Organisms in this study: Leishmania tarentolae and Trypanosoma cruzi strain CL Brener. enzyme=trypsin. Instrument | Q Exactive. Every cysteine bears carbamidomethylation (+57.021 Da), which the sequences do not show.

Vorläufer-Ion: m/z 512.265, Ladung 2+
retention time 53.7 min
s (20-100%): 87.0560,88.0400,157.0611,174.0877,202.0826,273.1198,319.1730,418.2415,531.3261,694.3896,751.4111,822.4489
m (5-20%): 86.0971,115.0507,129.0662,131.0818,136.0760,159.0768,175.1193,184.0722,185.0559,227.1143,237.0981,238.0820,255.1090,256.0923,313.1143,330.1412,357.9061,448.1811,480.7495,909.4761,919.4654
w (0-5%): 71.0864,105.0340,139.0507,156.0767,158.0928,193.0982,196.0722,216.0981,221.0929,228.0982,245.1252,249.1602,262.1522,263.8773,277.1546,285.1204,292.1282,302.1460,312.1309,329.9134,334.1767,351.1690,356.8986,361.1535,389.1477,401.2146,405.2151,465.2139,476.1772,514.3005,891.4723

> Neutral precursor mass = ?
First m/z − 1.00728, then × 2: 1022.515 Da.

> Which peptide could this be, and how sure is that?
NSAGYLVGSR
How sure: confident, 99%

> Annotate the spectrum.
L/I immonium = 86.0971, a1+ = 87.0560, int(AG) = 129.0662, int(SA-CO) = 131.0818, Y immonium = 136.0760, y1-NH3+ = 158.0928, int(SA) = 159.0768, a2+ = 174.0877, y1+ = 175.1193, b2-H2O+ = 184.0722, b2-NH3+ = 185.0559, int(GY-CO) = 193.0982, b2+ = 202.0826, int(SAG) = 216.0981, int(GY) = 221.0929, a3+ = 245.1252, int(YL-CO) = 249.1602, b3-H2O+ = 255.1090, b3-NH3+ = 256.0923, y2+ = 262.1522, b3+ = 273.1198, int(YL) = 277.1546, int(AGY) = 292.1282, y3-NH3+ = 302.1460, b4-H2O+ = 312.1309, b4-NH3+ = 313.1143, y3+ = 319.1730, b4+ = 330.1412, int(GYL) = 334.1767, y4-NH3+ = 401.2146, int(AGYL) = 405.2151, y4+ = 418.2415, b5-NH3+ = 476.1772, y5-NH3+ = 514.3005, y5+ = 531.3261, y6+ = 694.3896, y7+ = 751.4111, y8+ = 822.4489, y9-H2O+ = 891.4723, y9+ = 909.4761

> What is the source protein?
JAB1/MPN/MOV34 metalloenzyme domain-containing protein (Tc00.1047053510421.210, Q4DXR1, Trypanosoma cruzi), residues 27 to 36; it is shared, with other genes numbering 1.

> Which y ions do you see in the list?
y1, y2, y3, y4, y5, y6, y7, y8 and y9.

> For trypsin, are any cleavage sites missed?
None were missed.

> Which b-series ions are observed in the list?
b2, b3 and b4.